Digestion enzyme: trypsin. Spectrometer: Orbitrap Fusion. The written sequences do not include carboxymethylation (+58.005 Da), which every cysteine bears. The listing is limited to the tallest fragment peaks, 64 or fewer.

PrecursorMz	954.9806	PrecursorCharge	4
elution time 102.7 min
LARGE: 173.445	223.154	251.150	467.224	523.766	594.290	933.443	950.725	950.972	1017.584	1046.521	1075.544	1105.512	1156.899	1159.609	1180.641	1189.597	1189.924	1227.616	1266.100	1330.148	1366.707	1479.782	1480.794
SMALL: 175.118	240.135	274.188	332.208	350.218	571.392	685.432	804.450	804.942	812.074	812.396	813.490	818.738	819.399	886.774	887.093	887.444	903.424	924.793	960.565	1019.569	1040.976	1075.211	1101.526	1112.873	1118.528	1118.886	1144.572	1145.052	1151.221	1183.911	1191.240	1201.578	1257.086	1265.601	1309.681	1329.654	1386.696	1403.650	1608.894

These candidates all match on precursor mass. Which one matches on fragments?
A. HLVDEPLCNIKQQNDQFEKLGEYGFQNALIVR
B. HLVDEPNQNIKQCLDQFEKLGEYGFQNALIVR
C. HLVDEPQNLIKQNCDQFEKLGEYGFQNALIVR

Answer: C

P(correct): 99%
Ions assigned: 175.118: y1, 223.154: a2, 251.150: b2, 274.188: y2, 332.208: b3-H2O, 350.218: b3, 467.224: b8²⁺, 523.766: b9²⁺, 571.392: y5, 594.290: b5, 685.432: y6, 804.450: y14²⁺, 813.490: y7, 819.399: b7, 886.774: y22³⁺, 903.424: b15²⁺, 933.443: b8, 950.725: parent-NH3⁴⁺, 950.972: parent-NH3⁴⁺ isotope, 960.565: y8, 1017.584: y9, 1040.976: b17²⁺, 1046.521: b9, 1075.211: y27³⁺, 1075.544: y27³⁺ isotope, 1105.512: b18²⁺, 1144.572: y19²⁺, 1159.609: b10, 1180.641: y10, 1189.597: y30³⁺, 1189.924: y30³⁺ isotope, 1201.578: y20²⁺, 1257.086: y21-NH3²⁺, 1265.601: y21²⁺, 1266.100: y21²⁺ isotope, 1309.681: y11, 1329.654: y22²⁺, 1330.148: y22²⁺ isotope, 1366.707: y12, 1479.782: y13, 1480.794: y13 isotope